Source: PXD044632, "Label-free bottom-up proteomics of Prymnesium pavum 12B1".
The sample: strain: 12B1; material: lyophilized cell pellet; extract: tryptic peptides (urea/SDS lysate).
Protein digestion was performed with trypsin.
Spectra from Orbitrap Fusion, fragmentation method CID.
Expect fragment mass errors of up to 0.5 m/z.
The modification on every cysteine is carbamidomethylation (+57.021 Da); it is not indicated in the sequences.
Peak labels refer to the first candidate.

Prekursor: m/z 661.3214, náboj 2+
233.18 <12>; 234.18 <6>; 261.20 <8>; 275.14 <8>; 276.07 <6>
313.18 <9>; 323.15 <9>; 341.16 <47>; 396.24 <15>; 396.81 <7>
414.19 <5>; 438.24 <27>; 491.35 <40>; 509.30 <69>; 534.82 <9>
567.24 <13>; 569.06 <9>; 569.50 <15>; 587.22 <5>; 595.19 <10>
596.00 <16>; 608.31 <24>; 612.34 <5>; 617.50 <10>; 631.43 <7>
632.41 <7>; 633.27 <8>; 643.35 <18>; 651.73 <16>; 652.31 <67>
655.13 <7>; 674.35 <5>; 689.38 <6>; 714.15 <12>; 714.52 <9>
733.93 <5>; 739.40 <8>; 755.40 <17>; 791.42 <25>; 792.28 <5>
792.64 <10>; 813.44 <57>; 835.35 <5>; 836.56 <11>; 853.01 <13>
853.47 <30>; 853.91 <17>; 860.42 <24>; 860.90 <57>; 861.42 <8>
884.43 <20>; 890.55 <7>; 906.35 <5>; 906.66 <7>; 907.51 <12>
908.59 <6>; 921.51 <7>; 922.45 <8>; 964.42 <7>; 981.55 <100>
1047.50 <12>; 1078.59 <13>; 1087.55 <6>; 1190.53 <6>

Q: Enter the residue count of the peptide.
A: It contains 12 residues.

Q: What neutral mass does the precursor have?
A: That works out to 1320.628 Da: (m/z − 1.00728) × 2.

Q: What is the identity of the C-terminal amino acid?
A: K (lysine).

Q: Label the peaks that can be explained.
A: y2 at 275.14, a4 at 313.18, b4-18 at 323.15, b4 at 341.16, b5 or y3 at 438.24, y8(2+) or y4-18 at 491.35, y4 at 509.30, y9(2+) at 534.82, b6 at 567.24, y5 at 608.31, precursor-18(2+) at 652.31, y6 at 755.40, b8 at 813.44, y7 or b9 at 884.43, y8-17 at 964.42, y8 at 981.55, b10 at 1047.50

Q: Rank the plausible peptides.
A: (pyro)-QAASPEFVAYQK - 0.99

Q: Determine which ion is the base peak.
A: At m/z 981.55 the ion is y8, which denotes the last 8 residues (PEFVAYQK), charge 1+.

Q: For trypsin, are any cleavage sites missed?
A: No, none.

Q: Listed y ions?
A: y2, y4, y5, y6, y8 and y9.